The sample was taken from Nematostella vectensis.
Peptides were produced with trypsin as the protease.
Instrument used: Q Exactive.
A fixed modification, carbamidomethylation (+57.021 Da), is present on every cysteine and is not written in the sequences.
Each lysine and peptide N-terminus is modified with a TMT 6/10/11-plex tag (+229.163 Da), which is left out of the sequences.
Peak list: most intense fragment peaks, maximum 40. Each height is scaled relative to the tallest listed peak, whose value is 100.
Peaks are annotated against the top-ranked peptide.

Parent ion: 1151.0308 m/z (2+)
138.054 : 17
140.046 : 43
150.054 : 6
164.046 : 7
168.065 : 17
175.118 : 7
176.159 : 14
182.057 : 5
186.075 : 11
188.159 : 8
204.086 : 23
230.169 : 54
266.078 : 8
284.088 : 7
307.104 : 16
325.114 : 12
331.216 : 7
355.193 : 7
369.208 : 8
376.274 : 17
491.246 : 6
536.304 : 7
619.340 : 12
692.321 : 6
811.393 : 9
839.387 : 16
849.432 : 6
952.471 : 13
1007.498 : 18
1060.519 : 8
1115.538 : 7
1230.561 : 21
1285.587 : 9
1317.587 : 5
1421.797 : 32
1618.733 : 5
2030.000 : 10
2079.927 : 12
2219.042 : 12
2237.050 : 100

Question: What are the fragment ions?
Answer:
376.274  y1
536.304  y2
331.216  b1
491.246  b2
692.321  b5
839.387  b6
952.471  b7
1115.538  b8
1230.561  b9
1317.587  b10
619.340  y3-CH4SO
849.432  y5-CH4SO
1007.498  y7-CH4SO
1285.587  y9-CH4SO
811.393  a6
230.169  whole tag

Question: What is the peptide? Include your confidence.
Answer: TCSGGFIYDSATEM[+15.9949]CK (prob. 0.99)

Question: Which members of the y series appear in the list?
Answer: y1 and y2.

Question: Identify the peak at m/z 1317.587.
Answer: m/z 1317.587 corresponds to b10, i.e. the first 10 residues (TCSGGFIYDS), charge 1+.

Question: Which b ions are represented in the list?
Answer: b1, b2, b5, b6, b7, b8, b9 and b10.